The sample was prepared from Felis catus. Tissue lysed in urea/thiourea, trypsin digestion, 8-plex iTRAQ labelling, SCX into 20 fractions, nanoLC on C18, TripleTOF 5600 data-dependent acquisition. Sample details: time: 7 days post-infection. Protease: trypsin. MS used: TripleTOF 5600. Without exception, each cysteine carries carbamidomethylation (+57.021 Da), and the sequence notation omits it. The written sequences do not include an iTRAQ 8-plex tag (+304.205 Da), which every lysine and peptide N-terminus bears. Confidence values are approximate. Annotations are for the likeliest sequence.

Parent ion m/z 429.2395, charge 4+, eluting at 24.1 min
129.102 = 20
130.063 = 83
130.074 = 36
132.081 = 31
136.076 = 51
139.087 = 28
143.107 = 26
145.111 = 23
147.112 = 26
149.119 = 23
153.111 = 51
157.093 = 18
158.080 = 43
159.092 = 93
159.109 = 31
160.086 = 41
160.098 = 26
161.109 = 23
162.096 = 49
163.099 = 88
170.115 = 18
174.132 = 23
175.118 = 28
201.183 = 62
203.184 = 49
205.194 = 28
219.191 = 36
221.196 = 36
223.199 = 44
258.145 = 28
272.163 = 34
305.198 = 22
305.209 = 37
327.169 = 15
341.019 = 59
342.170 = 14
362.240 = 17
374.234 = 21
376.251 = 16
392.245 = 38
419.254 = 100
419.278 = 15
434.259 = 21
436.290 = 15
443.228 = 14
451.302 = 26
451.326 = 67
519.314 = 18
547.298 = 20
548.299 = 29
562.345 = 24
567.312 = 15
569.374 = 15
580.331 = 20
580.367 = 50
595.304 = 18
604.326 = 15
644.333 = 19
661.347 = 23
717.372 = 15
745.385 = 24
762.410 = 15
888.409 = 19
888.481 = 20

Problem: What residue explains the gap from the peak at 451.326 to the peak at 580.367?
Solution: For a gap of 129.041, the match is glutamate (E), with residue mass 129.043.

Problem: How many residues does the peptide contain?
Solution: Its length is 10 residues.

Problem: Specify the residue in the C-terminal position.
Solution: K, lysine.

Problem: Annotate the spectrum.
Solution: [(451.326, "y1"), (580.367, "y2"), (419.254, "b1"), (604.326, "b3"), (661.347, "b4"), (762.410, "b5"), (562.345, "y2-H2O"), (547.298, "y7-NH3 2+"), (644.333, "b4-NH3"), (745.385, "b5-NH3"), (519.314, "a2"), (159.092, "immonium W"), (160.098, "immonium W isotope")]

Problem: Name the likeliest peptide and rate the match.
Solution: NQGGTWSVEK
Probability correct: 99%

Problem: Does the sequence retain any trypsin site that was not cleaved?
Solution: None were missed.

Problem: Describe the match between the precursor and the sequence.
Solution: m/z calculated: 429.2400. Resulting error: -1.1 ppm.

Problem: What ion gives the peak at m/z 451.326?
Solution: For m/z 451.326, the assignment is y1: the last residue (K), charge 1+.